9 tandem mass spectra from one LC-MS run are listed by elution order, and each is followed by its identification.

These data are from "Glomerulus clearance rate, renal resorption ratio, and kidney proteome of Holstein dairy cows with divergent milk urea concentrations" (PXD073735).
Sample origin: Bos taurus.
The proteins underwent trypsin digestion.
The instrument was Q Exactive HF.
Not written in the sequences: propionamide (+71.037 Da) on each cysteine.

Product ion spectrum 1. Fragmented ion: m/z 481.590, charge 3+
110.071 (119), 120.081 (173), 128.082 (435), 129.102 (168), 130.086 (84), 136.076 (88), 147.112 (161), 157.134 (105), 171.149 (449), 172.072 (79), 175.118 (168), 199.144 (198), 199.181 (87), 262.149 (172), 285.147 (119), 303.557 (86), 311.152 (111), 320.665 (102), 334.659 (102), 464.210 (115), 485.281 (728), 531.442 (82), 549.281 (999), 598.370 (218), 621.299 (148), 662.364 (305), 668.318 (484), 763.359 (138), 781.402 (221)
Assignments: 110.071 [imm. H], 175.118 [y1], 334.659 [b6²⁺], 485.281 [y5-CH4SO], 549.281 [y5], 598.370 [y6-CH4SO], 662.364 [y6], 668.318 [b6], 781.402 [b7]
Candidate: LM[+15.9949]HQAALLGGM[+15.9949]IR, 0.90
Modifications: oxidation on M2 and oxidation on M11 | Observed mass: 1441.748 Da | Order taken from the database: L1-A6, G9-I12

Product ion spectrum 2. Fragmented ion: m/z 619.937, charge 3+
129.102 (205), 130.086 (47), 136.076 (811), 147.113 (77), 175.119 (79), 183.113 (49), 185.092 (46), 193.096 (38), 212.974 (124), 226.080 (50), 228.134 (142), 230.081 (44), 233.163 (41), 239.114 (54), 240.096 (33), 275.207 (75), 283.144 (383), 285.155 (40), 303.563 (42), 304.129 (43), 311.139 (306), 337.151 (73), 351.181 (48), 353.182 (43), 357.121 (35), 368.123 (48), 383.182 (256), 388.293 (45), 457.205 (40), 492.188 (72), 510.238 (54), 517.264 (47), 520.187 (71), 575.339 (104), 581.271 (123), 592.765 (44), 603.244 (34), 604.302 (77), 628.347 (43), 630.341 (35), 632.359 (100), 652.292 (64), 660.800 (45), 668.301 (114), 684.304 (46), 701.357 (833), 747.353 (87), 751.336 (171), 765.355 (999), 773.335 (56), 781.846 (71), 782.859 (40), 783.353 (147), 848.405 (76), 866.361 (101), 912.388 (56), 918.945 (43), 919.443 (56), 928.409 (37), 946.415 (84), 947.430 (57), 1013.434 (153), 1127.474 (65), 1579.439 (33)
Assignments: 136.076 [imm. Y], 175.119 [y1], 185.092 [internal PS], 228.134 [internal VQ], 283.144 [a2], 285.155 [internal VQG], 311.139 [b2], 351.181 [y7-CH4SO²⁺], 383.182 [y7²⁺], 510.238 [y4], 581.271 [y5], 604.302 [y6-CH4SO], 668.301 [y6], 701.357 [y7-CH4SO], 747.353 [y7-H2O], 765.355 [y7], 783.353 [b7], 912.388 [y8], 928.409 [b8-H2O], 946.415 [b8]
Candidate: YFVQGMGYM[+15.9949]PSASM[+15.9949]TR, 0.99
Modifications: oxidation on M9 and oxidation on M14 | Observed mass: 1856.789 Da | Order taken from the database: Y1-F2, V3-G7, S13-T15

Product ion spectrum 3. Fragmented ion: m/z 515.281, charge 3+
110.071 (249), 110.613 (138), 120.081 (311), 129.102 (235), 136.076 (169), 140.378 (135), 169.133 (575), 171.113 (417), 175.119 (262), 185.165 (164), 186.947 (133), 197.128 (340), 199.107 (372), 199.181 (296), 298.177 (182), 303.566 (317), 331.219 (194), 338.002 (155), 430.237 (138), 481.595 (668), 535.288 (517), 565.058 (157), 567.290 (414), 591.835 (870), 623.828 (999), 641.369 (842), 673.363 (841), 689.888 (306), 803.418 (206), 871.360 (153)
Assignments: 171.113 [a2], 175.119 [y1], 199.107 [b2], 298.177 [b3], 331.219 [y2], 481.595 [y12³⁺], 535.288 [y9-CH4SO²⁺], 567.290 [y9²⁺], 591.835 [y10-CH4SO²⁺], 623.828 [y10²⁺], 641.369 [y11-CH4SO²⁺], 673.363 [y11²⁺]
Candidate: TPVLLM[+15.9949]LGQEDRR, 0.90
Modifications: oxidation on M6 | Observed mass: 1542.821 Da | Order taken from the database: L5-D11

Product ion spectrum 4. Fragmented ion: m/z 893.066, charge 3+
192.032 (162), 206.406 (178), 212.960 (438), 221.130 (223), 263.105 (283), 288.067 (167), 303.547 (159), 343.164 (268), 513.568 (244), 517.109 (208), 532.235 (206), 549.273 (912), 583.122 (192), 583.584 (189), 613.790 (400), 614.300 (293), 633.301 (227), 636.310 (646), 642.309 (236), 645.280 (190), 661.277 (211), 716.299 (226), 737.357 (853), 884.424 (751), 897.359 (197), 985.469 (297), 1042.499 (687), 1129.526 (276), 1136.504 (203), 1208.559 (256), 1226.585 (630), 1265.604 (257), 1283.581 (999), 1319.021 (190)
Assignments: 263.105 [b2], 343.164 [internal GGDL], 532.235 [b5-H2O], 549.273 [y4], 613.790 [y11²⁺], 633.301 [y12-H2O²⁺], 636.310 [y5], 642.309 [y12²⁺], 661.277 [b6-H2O], 737.357 [y6], 884.424 [y7], 985.469 [y8], 1042.499 [y9], 1129.526 [y10], 1208.559 [y11-H2O], 1226.585 [y11], 1265.604 [y12-H2O], 1283.581 [y12]
Candidate: FDSSLEACGGDLQGPSGTFTSPNYR, 0.90
Modifications: only the fixed ones | Observed mass: 2676.176 Da | Order taken from the database: F1-D2, S3-Q13, P22-R25

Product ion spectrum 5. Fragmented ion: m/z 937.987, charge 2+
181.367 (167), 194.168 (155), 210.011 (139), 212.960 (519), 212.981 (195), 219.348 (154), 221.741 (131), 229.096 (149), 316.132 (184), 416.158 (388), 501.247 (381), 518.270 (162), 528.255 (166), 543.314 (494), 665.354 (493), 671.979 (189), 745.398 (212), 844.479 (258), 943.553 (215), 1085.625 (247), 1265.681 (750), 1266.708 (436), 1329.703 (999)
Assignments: 316.132 [internal PM[+15.9949]A], 528.255 [b6-H2O], 543.314 [y5], 665.354 [y13²⁺], 745.398 [y7], 844.479 [y8], 943.553 [y9], 1085.625 [y11], 1329.703 [y13]
Candidate: GIGNGFPM[+15.9949]AAVVTTPDIAK, 0.90
Modifications: oxidation on M8 | Observed mass: 1873.959 Da | Order taken from the database: G1-F6, P7-M8, P15-K19

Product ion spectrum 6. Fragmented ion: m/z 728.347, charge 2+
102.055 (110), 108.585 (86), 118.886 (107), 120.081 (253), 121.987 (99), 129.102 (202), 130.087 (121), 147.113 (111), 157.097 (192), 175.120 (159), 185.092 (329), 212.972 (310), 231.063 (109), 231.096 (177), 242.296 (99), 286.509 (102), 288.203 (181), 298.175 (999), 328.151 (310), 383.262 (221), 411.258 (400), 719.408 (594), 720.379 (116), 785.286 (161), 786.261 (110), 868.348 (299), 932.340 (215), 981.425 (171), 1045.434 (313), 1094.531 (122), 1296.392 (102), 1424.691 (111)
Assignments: 120.081 [imm. F], 129.102 [y1-H2O], 130.087 [y1-NH3], 147.113 [y1], 157.097 [a2], 185.092 [b2], 298.175 [b3], 383.262 [a4], 411.258 [b4], 785.286 [y6], 868.348 [y7-CH4SO], 932.340 [y7], 1045.434 [y8]
Candidate: SPLIIFSDCDM[+15.9949]K, 0.99
Modifications: oxidation on M11 | Observed mass: 1454.679 Da | Order taken from the database: S1-P2, S7-M11

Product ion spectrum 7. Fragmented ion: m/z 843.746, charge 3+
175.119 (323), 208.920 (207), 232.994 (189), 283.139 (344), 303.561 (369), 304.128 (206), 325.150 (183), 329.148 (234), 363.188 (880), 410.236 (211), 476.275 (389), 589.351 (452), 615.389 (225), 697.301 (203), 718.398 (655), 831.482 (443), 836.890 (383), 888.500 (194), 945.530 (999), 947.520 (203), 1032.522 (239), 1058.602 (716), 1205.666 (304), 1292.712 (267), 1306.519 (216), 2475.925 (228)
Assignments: 283.139 [internal PGQ], 329.148 [b4-H2O], 363.188 [y3], 476.275 [y4], 589.351 [y5], 718.398 [y6], 831.482 [y7], 945.530 [y8], 1058.602 [y9], 1205.666 [y10], 1292.712 [y11], 1306.519 [b14-H2O]
Candidate: GTTSGPM[+15.9949]YGPGQSSFLNIELISEK, 0.90
Modifications: oxidation on M7 | Observed mass: 2528.216 Da | Order taken from the database: G1-S13, S22-K24

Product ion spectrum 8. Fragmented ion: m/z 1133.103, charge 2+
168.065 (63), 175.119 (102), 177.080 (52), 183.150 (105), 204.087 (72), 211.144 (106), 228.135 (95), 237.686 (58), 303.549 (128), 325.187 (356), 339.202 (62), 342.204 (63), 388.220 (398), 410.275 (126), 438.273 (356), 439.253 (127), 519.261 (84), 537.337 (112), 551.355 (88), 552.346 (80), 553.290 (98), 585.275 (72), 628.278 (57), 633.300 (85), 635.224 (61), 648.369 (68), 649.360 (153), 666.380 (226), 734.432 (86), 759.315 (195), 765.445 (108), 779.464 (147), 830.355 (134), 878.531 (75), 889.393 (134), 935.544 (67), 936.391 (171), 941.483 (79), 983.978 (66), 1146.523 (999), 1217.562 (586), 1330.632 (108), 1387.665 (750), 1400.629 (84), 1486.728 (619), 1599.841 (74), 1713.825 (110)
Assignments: 183.150 [internal LP-CO], 211.144 [internal LP], 228.135 [internal IN], 325.187 [internal PIN], 339.202 [internal GLAP], 342.204 [b3], 388.220 [y4], 438.273 [internal LPIN], 439.253 [b4], 519.261 [y5], 537.337 [internal PINIV], 552.346 [b5], 628.278 [internal PLCEN], 633.300 [y6], 648.369 [b6-H2O], 649.360 [b6-NH3], 666.380 [b6], 759.315 [internal PLCENM], 779.464 [b7], 878.531 [b8], 935.544 [b9], 936.391 [y8], 1146.523 [y10], 1217.562 [y11], 1330.632 [y12], 1387.665 [y13], 1486.728 [y14], 1599.841 [y15]
Candidate: LDLPINIVGLAPLCENMPSGK, 0.99
Modifications: only the fixed ones | Observed mass: 2264.191 Da | Order taken from the database: L1-L3, P12-L13, C14-E15, P18-K21

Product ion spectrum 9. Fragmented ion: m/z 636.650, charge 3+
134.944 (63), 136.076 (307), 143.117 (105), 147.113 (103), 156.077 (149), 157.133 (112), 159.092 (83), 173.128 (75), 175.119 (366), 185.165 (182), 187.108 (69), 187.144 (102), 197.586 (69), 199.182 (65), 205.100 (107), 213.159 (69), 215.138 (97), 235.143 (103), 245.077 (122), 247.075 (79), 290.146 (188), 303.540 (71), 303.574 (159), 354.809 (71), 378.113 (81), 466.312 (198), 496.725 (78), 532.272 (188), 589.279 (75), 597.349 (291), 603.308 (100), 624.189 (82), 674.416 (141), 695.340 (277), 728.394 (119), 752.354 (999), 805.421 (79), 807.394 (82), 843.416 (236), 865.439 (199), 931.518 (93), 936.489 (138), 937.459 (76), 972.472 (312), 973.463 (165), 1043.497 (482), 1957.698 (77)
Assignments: 136.076 [imm. Y], 175.119 [y1], 245.077 [internal DE], 247.075 [internal MD], 290.146 [y2], 378.113 [internal MMD], 466.312 [b4], 532.272 [y4], 597.349 [b5], 695.340 [y5], 728.394 [b6], 752.354 [y6], 843.416 [b7], 865.439 [y7], 972.472 [b8], 1043.497 [b9]
Candidate: RLPVMMDEALGYLEDR, 0.99
Modifications: none | Observed mass: 1906.928 Da | Order taken from the database: R1-V4, L13-E14